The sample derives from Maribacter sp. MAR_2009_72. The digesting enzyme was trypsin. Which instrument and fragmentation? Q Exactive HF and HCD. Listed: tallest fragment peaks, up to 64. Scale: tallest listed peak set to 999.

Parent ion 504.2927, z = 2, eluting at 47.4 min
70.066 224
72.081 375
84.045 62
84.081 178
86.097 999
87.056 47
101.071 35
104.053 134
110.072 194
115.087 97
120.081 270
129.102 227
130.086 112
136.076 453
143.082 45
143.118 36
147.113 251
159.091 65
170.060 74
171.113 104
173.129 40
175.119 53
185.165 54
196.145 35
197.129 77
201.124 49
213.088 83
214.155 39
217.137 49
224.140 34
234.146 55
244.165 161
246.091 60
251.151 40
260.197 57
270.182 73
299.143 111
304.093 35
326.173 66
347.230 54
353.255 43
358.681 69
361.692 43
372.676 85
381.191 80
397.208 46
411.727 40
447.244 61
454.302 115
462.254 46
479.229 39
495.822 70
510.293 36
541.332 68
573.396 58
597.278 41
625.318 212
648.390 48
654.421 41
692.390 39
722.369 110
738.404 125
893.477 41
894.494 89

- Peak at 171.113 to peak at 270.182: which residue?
  The spacing of 99.069 matches valine (V), whose residue mass is 99.068.

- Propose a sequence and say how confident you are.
  LGVIYDSLK (firm)

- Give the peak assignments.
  {"immonium V": 72.081, "immonium K-NH3": 84.081, "immonium L/I": 86.097, "y1-H2O": 129.102, "y1-NH3": 130.086, "immonium Y": 136.076, "a2": 143.118, "y1": 147.113, "b2": 171.113, "internal-SL-CO": 173.129, "internal-SL": 201.124, "y2": 260.197, "b3": 270.182, "y3": 347.230, "y4": 462.254, "y5": 625.318, "y6": 738.404, "y8": 894.494}

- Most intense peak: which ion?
  At m/z 86.097: immonium L/I, corresponding to the immonium ion of leucine or isoleucine.

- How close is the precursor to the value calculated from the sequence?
  The error is +0.9 ppm relative to the theoretical m/z of 504.2922.

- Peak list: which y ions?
  y1, y2, y3, y4, y5, y6 and y8.

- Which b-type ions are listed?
  b2 and b3.